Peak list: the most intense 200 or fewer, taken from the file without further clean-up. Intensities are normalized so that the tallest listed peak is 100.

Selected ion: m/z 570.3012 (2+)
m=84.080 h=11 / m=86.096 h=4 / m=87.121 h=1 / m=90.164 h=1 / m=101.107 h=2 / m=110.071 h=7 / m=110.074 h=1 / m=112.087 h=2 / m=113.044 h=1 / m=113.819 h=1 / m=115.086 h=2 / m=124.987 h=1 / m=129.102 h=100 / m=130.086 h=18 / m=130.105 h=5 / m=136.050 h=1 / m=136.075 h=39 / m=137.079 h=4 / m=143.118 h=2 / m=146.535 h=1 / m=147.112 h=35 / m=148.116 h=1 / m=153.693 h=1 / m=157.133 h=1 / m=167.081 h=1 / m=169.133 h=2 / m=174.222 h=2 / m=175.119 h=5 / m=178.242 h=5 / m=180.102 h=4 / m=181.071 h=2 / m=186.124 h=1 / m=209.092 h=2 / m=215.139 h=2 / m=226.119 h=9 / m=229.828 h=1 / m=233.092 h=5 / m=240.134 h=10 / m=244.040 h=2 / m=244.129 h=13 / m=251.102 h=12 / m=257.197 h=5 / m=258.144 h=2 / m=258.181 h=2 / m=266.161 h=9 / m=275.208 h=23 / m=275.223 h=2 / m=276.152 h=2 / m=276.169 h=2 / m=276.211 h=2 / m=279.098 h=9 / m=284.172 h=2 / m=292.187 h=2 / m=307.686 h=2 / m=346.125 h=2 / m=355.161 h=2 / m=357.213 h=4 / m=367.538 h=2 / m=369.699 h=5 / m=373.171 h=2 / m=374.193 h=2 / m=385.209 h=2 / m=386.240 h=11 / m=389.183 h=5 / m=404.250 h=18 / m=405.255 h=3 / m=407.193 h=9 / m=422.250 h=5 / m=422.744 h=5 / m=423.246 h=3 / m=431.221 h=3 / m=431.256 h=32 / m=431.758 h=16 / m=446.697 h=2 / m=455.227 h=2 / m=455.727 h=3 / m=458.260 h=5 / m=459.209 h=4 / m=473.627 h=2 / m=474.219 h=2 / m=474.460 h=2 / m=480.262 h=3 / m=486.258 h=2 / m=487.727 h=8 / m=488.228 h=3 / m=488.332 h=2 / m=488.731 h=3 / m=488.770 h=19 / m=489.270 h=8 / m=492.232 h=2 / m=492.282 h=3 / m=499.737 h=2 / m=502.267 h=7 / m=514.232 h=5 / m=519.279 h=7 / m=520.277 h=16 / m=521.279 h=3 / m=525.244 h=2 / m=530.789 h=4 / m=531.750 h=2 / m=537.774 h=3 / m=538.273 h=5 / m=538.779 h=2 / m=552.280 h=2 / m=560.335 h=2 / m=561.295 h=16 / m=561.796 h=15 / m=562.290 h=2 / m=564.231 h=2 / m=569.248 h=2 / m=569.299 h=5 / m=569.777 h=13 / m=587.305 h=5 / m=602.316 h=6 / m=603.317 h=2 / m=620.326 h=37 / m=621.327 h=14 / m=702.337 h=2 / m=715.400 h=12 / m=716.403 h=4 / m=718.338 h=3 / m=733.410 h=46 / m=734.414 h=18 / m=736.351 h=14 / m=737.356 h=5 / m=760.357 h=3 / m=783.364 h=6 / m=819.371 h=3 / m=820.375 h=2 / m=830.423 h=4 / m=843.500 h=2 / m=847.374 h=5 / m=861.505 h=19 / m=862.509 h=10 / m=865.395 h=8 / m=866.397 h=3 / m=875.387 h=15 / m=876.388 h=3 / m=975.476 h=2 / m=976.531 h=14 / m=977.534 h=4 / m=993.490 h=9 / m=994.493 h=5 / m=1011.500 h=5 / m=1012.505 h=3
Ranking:
- YDKLTDEKK (confidence 0.99)
Modifications: none | Elemental formula: C50H82N12O18 | Theoretical neutral mass: 1138.5870 Da | Precursor error: +0.7 ppm | Cleavages seen: 8 of 8 | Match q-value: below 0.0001 | Measured neutral mass: 1138.588 Da | Order not fixed by the main ion series: none
Labelled peaks: 147.112 is y1 | 275.208 is y2 | 404.250 is y3 | 519.279 is y4 | 620.326 is y5 | 733.410 is y6 | 861.505 is y7 | 431.256 is y7++ | 976.531 is y8 | 488.770 is y8++ | 279.098 is b2 | 407.193 is b3 | 520.277 is b4 | 736.351 is b6 | 865.395 is b7 | 993.490 is b8 | 129.102 is y1-H2O | 130.086 is y1-NH3 | 257.197 is y2-H2O | 258.181 is y2-NH3 | 386.240 is y3-H2O | 602.316 is y5-H2O | 715.400 is y6-H2O | 843.500 is y7-H2O | 422.250 is y7-H2O++ | 422.744 is y7-NH3++ | 480.262 is y8-NH3++ | 389.183 is b3-H2O | 502.267 is b4-H2O | 718.338 is b6-H2O | 975.476 is b8-H2O | 251.102 is a2 | 492.282 is a4 | 561.295 is prec-H2O++ | 215.139 is int LT | 240.134 is int EK-H2O | 244.129 is int DK | 258.144 is int EK | 346.125 is int TDE | 355.161 is int DEK-H2O | 357.213 is int DKL | 373.171 is int DEK | 458.260 is int DKLT | 459.209 is int LTDE | 474.219 is int TDEK | 84.080 is Imm-K-NH3 | 86.096 is Imm-L/I | 101.107 is Imm-K | 136.075 is Imm-Y | 130.105 is y1-H2O iso1 | 137.079 is Imm-Y iso1 | 148.116 is y1 iso1 | 405.255 is y3 iso1 | 423.246 is y7-NH3++ iso1 | 431.758 is y7++ iso1 | 489.270 is y8++ iso1 | 521.279 is b4 iso1 | 561.796 is prec-H2O++ iso1 | 603.317 is y5-H2O iso1 | 621.327 is y5 iso1 | 716.403 is y6-H2O iso1 | 734.414 is y6 iso1 | 737.356 is b6 iso1 | 862.509 is y7 iso1 | 866.397 is b7 iso1 | 977.534 is y8 iso1 | 994.493 is b8 iso1

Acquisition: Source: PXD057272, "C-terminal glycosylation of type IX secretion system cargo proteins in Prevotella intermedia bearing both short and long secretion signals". The biological source of the sample is Prevotella intermedia ATCC 25611 = DSM 20706. Conditions of this sample: strain: ATCC 25611; medium: brain-heart infusion and tryptic soy broth with hemin, vitamin K and cysteine; time: 24 h growth. Protease used: trypsin. These spectra were measured on Orbitrap Fusion Lumos.